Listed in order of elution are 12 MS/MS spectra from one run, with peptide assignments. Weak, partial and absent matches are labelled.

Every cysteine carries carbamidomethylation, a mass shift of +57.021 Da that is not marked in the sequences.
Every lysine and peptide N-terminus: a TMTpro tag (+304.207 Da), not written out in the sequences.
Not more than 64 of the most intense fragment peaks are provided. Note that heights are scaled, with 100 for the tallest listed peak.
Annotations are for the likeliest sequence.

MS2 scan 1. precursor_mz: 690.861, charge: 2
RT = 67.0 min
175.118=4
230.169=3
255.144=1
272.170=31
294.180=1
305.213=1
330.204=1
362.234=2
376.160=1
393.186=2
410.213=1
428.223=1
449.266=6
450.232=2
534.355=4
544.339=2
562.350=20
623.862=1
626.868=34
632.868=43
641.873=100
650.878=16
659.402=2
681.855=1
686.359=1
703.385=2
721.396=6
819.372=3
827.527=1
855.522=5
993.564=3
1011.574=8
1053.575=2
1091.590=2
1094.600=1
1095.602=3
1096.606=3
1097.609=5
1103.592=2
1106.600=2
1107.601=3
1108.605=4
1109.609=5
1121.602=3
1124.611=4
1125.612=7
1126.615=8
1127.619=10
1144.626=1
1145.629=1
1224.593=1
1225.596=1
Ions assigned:
ion	m/z
y(1)	175.118
y(2)-NH3	255.144
y(2)	272.170
int. PPV	294.180
cleaved tag	305.213
b(1)	362.234
y(4)-H3PO4	428.223
b(2)	449.266
a(3)	534.355
b(3)-H2O	544.339
b(3)	562.350
p-H3PO4++	641.873
b(4)	659.402
p-H2O++	681.855
y(7)-H3PO4	721.396
y(7)	819.372
a(6)	827.527
b(6)	855.522
b(8)-H3PO4	1011.574
Top candidate: GSLPPVSS(+79.97)PR (very likely); else GSLPPVS(+79.97)SPR (long shot)
Positional isomers that this scan does not fully resolve.

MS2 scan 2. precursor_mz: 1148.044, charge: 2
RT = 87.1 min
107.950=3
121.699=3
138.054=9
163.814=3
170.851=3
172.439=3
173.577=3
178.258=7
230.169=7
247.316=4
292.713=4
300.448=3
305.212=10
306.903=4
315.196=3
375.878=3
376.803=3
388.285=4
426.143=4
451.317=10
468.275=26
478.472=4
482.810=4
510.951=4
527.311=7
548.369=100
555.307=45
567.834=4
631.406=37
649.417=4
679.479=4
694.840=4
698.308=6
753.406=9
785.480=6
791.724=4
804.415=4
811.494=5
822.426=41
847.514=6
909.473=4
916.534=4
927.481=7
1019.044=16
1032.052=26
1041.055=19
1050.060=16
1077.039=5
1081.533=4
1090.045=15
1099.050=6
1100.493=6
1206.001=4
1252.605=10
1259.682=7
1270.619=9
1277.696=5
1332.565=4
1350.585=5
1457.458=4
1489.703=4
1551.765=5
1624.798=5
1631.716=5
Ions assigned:
ion	m/z
cleaved tag	305.212
y(1)	451.317
b(1)	468.275
a(2)	527.311
y(2)	548.369
b(2)	555.307
y(3)-H3PO4	631.406
b(4)	753.406
b(5)-H3PO4	822.426
y(5)-H2O	909.473
y(6)-H3PO4	916.534
y(5)	927.481
p-H3PO4++	1099.050
b(7)-H2O	1100.493
b(9)-H3PO4	1270.619
y(9)-H3PO4	1277.696
b(9)-H2O	1350.585
Top candidate: YSPTS(+79.97)PTYSPTT(+79.97)PK (toss-up); else YSPTS(+79.97)PTYSPT(+79.97)TPK (long shot); else YSPTS(+79.97)PTYS(+79.97)PTTPK (long shot)
Positional isomers that this scan does not fully resolve.

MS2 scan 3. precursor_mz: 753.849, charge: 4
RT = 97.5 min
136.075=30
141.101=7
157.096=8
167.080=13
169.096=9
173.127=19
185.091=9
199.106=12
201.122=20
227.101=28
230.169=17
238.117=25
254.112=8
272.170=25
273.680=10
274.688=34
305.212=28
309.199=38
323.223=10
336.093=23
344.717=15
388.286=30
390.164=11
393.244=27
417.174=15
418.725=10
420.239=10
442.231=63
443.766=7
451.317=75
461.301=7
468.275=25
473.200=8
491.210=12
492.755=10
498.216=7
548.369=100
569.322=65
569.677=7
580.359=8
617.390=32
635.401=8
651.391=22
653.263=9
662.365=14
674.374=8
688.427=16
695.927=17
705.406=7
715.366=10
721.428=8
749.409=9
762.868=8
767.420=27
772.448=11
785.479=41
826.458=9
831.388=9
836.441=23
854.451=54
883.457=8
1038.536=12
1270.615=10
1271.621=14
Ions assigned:
ion	m/z
immonium Y	136.075
int. PA-CO	141.101
int. SP-CO	157.096
int. SP-H2O	167.080
int. PA	169.096
int. SP	185.091
int. TP	199.106
int. PE	227.101
y(2)++	274.688
cleaved tag	305.212
y(3)-H3PO4++	309.199
int. PAS(+79.97)	336.093
y(4)-H3PO4++	344.717
int. PEY	390.164
y(5)-H3PO4++	393.244
y(5)++	442.231
y(6)-H3PO4++	443.766
y(1)	451.317
b(1)	468.275
int. PEYT	491.210
y(6)++	492.755
int. PSSPE	498.216
y(2)	548.369
b(2)	569.322
y(3)-H3PO4	617.390
y(4)-H3PO4	688.427
y(3)	715.366
b(4)-H2O	749.409
b(4)	767.420
y(5)-H3PO4	785.479
a(5)	826.458
b(5)-H2O	836.441
b(5)	854.451
y(5)	883.457
b(7)	1038.536
b(9)-H3PO4	1270.615
b(9)-H3PO4 M+1	1271.621
Top candidate: YTPTSPSYS(+79.97)PSSPEYTPAS(+79.97)PK (toss-up); else YTPTSPSYSPSS(+79.97)PEYTPAS(+79.97)PK (long shot); else YTPTSPSYSPS(+79.97)SPEYTPAS(+79.97)PK (long shot)
Positional isomers that this scan does not fully resolve.

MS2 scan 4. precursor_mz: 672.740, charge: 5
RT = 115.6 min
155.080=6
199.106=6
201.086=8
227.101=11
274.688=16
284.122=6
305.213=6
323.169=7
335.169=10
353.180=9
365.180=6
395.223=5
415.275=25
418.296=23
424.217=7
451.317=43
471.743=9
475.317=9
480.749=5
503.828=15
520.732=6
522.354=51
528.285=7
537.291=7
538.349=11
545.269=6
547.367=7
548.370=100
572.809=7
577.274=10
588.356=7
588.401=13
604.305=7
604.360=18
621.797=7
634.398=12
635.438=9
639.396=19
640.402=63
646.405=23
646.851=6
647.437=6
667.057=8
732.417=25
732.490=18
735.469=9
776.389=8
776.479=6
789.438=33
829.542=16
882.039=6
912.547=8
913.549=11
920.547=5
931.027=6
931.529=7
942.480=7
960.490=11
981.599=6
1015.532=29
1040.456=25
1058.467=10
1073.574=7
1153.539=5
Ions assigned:
ion	m/z
int. GPE	284.122
cleaved tag	305.213
int. PPQ	323.169
y(5)++	415.275
b(1)	418.296
y(1)	451.317
b(2)	475.317
y(2)	522.354
b(3)	604.360
y(3)	635.438
b(4)	732.417
y(4)	732.490
b(5)	789.438
y(5)	829.542
b(7)	1015.532
Top candidate: LGEQGPEPGPT(+79.97)PPQT(+79.97)PTPPSTPPLAK (long shot); else LGEQGPEPGPTPPQT(+79.97)PT(+79.97)PPSTPPLAK (long shot); else LGEQGPEPGPT(+79.97)PPQTPT(+79.97)PPSTPPLAK (long shot); else LGEQGPEPGPTPPQTPT(+79.97)PPST(+79.97)PPLAK (long shot)
Positional isomers that this scan does not fully resolve.

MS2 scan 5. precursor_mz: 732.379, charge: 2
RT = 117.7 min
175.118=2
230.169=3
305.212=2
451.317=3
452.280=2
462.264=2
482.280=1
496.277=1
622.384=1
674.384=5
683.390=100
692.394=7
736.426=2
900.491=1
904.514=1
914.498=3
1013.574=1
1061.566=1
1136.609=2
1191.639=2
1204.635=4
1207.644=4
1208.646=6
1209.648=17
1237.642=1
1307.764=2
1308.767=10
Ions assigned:
ion	m/z
y(1)	175.118
cleaved tag	305.212
b(1)	452.280
y(4)	462.264
b(3)	622.384
p-H3PO4++	683.390
b(4)	736.426
b(6)-H3PO4	904.514
y(9)-H3PO4	914.498
Top candidate: FGLNVS(+79.97)SISR (likely)

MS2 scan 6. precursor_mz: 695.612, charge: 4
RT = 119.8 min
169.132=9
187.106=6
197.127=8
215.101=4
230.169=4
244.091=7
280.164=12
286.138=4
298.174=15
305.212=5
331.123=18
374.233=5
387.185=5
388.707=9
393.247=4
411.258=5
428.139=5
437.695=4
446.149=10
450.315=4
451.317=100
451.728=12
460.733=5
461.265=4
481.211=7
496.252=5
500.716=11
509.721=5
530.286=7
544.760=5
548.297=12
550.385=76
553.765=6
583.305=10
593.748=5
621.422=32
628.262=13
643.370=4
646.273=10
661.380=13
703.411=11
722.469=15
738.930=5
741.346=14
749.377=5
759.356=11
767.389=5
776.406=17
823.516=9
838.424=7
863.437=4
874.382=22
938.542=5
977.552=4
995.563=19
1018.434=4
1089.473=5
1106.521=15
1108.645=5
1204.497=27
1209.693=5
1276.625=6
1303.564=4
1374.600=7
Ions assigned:
ion	m/z
int. PV-CO	169.132
int. DV-CO	187.106
int. PV	197.127
int. DV	215.101
int. GAD	244.091
int. PVT-H2O	280.164
int. ADV	286.138
int. PVT	298.174
cleaved tag	305.212
int. DSGA	331.123
int. TLGD	387.185
int. PVTL	411.258
y(1)	451.317
b(2)-H3PO4	461.265
b(3)-H3PO4	548.297
y(2)	550.385
int. PVTLGD	583.305
y(3)	621.422
b(3)-H2O	628.262
b(3)	646.273
b(4)-H3PO4	661.380
y(11)++	703.411
y(4)	722.469
y(12)++	738.930
b(4)-H2O	741.346
b(4)	759.356
b(5)-H3PO4	776.406
y(5)	823.516
b(6)-H3PO4	863.437
b(5)	874.382
y(6)	938.542
y(7)-H2O	977.552
y(7)	995.563
b(7)	1018.434
b(8)	1089.473
b(9)-H3PO4	1106.521
y(8)	1108.645
b(9)	1204.497
y(9)	1209.693
b(11)-H3PO4	1276.625
b(10)	1303.564
b(11)	1374.600
Top candidate: S(+79.97)SSLDSGADVAPVTLGDTTAVK (very likely); else SS(+79.97)SLDSGADVAPVTLGDTTAVK (long shot)
Positional isomers that this scan does not fully resolve.

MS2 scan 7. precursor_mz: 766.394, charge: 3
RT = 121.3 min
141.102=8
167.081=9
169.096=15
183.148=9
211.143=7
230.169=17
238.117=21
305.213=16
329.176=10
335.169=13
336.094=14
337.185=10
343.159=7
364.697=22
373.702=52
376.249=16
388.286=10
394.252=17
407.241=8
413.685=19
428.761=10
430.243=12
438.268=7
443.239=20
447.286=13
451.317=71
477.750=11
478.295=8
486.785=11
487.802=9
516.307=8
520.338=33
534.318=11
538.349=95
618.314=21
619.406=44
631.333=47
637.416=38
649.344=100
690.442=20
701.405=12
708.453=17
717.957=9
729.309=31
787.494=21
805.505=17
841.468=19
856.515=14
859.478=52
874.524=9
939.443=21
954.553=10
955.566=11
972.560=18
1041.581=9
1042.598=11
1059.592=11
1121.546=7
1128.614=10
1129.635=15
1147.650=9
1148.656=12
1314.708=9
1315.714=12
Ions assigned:
ion	m/z
int. PA-CO	141.102
int. PA	169.096
int. PL-CO	183.148
int. PL	211.143
cleaved tag	305.213
int. S(+79.97)PA	336.094
b(1)	376.249
y(5)-H2O++	394.252
b(2)	447.286
y(1)	451.317
y(6)-H2O++	477.750
b(3)-H2O	516.307
y(2)-H2O	520.338
b(3)	534.318
y(2)	538.349
y(3)-H2O	619.406
b(4)-H2O	631.333
y(3)	637.416
b(4)	649.344
y(4)-H2O	690.442
y(4)	708.453
y(5)-H2O	787.494
y(5)	805.505
b(6)-H2O	841.468
b(6)	859.478
y(6)-H3PO4	874.524
b(7)-H2O	954.553
b(7)	972.560
b(8)-H2O	1041.581
b(8)	1059.592
b(9)-H3PO4	1128.614
Top candidate: AASDPLLSS(+79.97)VS(+79.97)PAVSK (long shot); else AASDPLLSSVS(+79.97)PAVS(+79.97)K (long shot); else AASDPLLSS(+79.97)VSPAVS(+79.97)K (long shot); else AASDPLLS(+79.97)SVS(+79.97)PAVSK (long shot)
Positional isomers that this scan does not fully resolve.

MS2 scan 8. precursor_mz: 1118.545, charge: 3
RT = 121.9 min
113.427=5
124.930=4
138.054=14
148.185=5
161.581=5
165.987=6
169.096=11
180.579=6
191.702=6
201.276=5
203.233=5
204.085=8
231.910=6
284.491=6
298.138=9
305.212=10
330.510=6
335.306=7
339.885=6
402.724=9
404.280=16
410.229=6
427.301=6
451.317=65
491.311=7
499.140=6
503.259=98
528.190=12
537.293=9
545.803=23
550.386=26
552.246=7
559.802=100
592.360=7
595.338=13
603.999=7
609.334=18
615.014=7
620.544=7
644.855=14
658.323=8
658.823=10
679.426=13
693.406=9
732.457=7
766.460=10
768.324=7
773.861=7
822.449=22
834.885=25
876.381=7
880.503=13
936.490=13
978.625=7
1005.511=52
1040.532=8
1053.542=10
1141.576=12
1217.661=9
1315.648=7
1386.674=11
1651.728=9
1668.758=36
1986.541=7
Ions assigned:
ion	m/z
int. PA	169.096
int. PAE	298.138
cleaved tag	305.212
b(1)	404.280
y(1)	451.317
b(2)	491.311
int. PAEDD	528.190
y(2)	550.386
b(3)	592.360
y(3)	679.426
b(4)	693.406
y(4)	766.460
b(5)	822.449
y(12)++	834.885
y(5)	880.503
b(6)	936.490
b(7)-H3PO4	1005.511
y(6)	1040.532
y(7)	1141.576
b(9)-H3PO4	1217.661
b(9)	1315.648
b(10)	1386.674
y(12)-NH3	1651.728
y(12)	1668.758
Top candidate: VSTTENS(+79.97)LVALSVPAEDDTCNSQ(+0.98)VK (very likely)

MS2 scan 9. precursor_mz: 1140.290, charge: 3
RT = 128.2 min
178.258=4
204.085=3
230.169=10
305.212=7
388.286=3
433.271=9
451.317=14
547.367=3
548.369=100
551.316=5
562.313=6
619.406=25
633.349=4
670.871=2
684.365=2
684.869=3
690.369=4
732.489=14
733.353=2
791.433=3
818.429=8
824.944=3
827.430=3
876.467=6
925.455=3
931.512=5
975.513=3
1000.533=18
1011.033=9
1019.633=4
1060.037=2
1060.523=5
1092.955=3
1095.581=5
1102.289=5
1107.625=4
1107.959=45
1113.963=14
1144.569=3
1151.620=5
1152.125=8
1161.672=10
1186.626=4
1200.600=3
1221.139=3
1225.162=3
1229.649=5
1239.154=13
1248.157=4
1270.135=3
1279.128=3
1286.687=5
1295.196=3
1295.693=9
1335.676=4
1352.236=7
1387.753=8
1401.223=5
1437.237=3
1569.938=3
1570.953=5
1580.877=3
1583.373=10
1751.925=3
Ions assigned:
ion	m/z
cleaved tag	305.212
b(1)	433.271
y(1)	451.317
y(2)	548.369
int. PTAPAL	551.316
b(2)	562.313
y(3)	619.406
b(3)	633.349
b(10)-H3PO4++	684.365
b(10)-H3PO4++ M+1	684.869
b(4)	690.369
y(4)	732.489
b(10)++	733.353
b(5)	818.429
b(14)-H3PO4++	876.467
b(14)++	925.455
b(6)	931.512
b(16)-H3PO4++	975.513
b(7)-H3PO4	1000.533
b(17)-H3PO4++	1011.033
y(7)	1019.633
p-H3PO4+++	1107.625
b(20)-H3PO4++	1151.620
b(20)-H3PO4++ M+1	1152.125
b(20)++	1200.600
b(22)-NH3++	1279.128
b(23)-H3PO4++	1295.196
b(23)-NH3++	1335.676
y(13)	1569.938
y(13) M+1	1570.953
b(14)-H3PO4	1751.925
Top candidate: QEAGQIS(+79.97)PNRPTSVPTAPALSSIIAPK (near certain)

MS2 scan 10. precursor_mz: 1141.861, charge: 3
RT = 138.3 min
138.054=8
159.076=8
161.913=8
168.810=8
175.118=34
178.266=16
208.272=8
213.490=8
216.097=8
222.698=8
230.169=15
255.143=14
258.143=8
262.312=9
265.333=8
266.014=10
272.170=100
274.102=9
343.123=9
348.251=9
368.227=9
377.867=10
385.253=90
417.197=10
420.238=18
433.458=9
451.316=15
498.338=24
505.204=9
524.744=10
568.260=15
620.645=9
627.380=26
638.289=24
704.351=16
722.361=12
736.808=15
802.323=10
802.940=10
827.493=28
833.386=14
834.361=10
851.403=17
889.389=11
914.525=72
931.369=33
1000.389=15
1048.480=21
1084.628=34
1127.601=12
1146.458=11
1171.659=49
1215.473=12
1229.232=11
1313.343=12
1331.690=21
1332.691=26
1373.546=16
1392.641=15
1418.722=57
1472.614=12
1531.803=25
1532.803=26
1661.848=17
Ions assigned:
ion	m/z
int. GT	159.076
y(1)	175.118
int. SQ	216.097
y(2)-NH3	255.143
int. GTV	258.143
y(2)	272.170
int. SDA	274.102
y(3)-NH3	368.227
y(3)	385.253
int. SSLE	417.197
b(1)	420.238
y(4)	498.338
y(5)	627.380
b(4)-H3PO4	704.351
b(4)	802.323
y(7)	827.493
b(5)-H3PO4	833.386
y(8)	914.525
b(5)	931.369
b(6)-H2O	1000.389
b(7)-H3PO4	1048.480
y(10)	1084.628
b(7)	1146.458
y(11)	1171.659
b(8)-H2O	1215.473
y(12)	1331.690
y(12) M+1	1332.691
b(10)-H2O	1373.546
b(11)-H3PO4	1392.641
y(13)	1418.722
b(11)-H2O	1472.614
y(14)	1531.803
y(14) M+1	1532.803
Top candidate: DS(+79.97)SQESQSGTVSDAELSCSGISSLEILPR (toss-up); else DSS(+79.97)QESQSGTVSDAELSCSGISSLEILPR (toss-up)
Positional isomers that this scan does not fully resolve.

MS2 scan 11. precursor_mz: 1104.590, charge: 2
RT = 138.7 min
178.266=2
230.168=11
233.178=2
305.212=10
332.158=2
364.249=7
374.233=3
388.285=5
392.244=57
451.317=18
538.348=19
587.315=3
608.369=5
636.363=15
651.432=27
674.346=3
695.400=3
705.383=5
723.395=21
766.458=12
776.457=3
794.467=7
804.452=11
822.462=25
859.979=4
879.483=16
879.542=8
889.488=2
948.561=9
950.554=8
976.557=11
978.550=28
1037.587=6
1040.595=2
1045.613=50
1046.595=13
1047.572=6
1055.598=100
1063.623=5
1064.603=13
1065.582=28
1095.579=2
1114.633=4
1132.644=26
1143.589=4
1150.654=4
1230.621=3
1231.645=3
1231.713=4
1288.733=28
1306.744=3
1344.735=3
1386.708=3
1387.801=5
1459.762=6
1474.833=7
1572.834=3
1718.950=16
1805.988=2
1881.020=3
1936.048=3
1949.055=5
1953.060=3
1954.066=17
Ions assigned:
ion	m/z
cleaved tag	305.212
int. PFS	332.158
a(1)	364.249
b(1)	392.244
y(1)	451.317
y(2)	538.348
int. PFSVGV	587.315
a(3)	608.369
b(3)	636.363
y(3)	651.432
a(4)	695.400
b(4)-H2O	705.383
b(4)	723.395
y(4)	766.458
a(5)	794.467
b(5)-H2O	804.452
b(5)	822.462
y(14)-H3PO4++	859.979
b(6)	879.483
y(5)	879.542
y(6)-H3PO4	948.561
a(7)	950.554
b(7)	978.550
a(8)	1037.587
y(7)-H3PO4	1045.613
b(8)-H2O	1047.572
p-H3PO4++	1055.598
b(8)	1065.582
p-H2O++	1095.579
y(8)-H3PO4	1132.644
y(7)	1143.589
y(8)	1230.621
b(10)-H3PO4	1231.645
y(9)-H3PO4	1231.713
y(10)-H3PO4	1288.733
b(11)-H3PO4	1344.735
y(10)	1386.708
y(11)-H3PO4	1387.801
b(12)-H3PO4	1459.762
y(12)-H3PO4	1474.833
y(14)-H3PO4	1718.950
Top candidate: SPFSVGVSPS(+79.97)LDLSK (near certain)

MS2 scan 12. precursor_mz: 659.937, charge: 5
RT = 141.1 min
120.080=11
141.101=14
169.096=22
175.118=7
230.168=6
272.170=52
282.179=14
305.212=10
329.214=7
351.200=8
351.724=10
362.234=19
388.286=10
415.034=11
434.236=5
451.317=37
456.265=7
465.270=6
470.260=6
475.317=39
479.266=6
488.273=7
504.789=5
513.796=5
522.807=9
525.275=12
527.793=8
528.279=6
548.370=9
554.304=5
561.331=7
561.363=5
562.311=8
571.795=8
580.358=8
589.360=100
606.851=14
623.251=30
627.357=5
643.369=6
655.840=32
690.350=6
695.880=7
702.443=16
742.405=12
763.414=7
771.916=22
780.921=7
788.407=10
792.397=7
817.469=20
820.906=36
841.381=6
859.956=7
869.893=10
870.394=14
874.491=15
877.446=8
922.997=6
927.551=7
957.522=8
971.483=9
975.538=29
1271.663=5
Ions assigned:
ion	m/z
immonium F	120.080
int. PA-CO	141.101
int. PA	169.096
y(1)	175.118
y(2)	272.170
int. PAL	282.179
cleaved tag	305.212
b(1)	362.234
int. PALST	470.260
b(2)	475.317
y(7)-H3PO4++	522.807
y(5)-H3PO4	525.275
y(6)++	528.279
a(3)	561.363
y(7)++	571.795
b(3)	589.360
y(9)-H3PO4++	606.851
y(5)	623.251
y(9)++	655.840
y(10)-H3PO4++	690.350
b(4)	702.443
y(12)-H3PO4++	792.397
b(5)	817.469
y(13)-H3PO4++	820.906
y(12)++	841.381
y(13)++	869.893
y(13)++ M+1	870.394
b(6)	874.491
y(14)-H3PO4++	877.446
b(7)-H2O	957.522
y(16)-H3PO4++	971.483
b(7)	975.538
Top candidate: GLNLDGTPALSTLGGFS(+79.97)PASKPSS(+79.97)PR (very likely); else GLNLDGTPALSTLGGFS(+79.97)PASKPS(+79.97)SPR (long shot)
Positional isomers that this scan does not fully resolve.

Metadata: For digestion, trypsin was used. Fragmentation | HCD.